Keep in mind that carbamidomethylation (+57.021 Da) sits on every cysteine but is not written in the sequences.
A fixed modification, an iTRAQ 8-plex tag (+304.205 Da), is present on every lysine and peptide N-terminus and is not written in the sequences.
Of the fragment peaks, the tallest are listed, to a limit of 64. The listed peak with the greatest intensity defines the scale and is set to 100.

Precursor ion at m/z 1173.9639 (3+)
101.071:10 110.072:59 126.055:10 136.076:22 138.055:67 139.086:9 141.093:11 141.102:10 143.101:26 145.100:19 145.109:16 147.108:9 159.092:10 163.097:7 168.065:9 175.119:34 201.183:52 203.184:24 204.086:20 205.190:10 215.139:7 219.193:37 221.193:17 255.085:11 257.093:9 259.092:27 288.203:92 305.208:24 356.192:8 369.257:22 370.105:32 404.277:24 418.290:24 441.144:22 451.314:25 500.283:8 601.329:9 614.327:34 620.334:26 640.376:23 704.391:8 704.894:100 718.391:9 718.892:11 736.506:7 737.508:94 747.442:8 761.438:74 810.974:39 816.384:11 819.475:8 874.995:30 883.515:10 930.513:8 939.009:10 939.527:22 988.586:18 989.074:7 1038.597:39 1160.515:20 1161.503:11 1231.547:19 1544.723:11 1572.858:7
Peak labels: 704.894 -> b7 2+, 737.508 -> b1, 288.203 -> y2, 761.438 -> b8 2+, 810.974 -> b9 2+, 175.119 -> y1, 614.327 -> y5, 874.995 -> b10 2+, 640.376 -> b6 2+, 369.257 -> b1 2+, 1160.515 -> y10, 1231.547 -> y11, 816.384 -> y7, 101.071 -> imm. Q, 500.283 -> y4, 930.513 -> b11-NH3 2+, 356.192 -> int. VQQ
Leading candidate: KPSETQELVQQVLSLATQDSDNPDLR, almost certain
Mass error: +0.6 ppm; Intensity explained: 42%; Species: Homo sapiens; Measured neutral mass: 3518.870 Da

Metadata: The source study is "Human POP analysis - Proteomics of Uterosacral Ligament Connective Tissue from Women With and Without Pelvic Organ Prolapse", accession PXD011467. Sample organism: Homo sapiens. Proteolysis was carried out with trypsin. MS used: Q Exactive.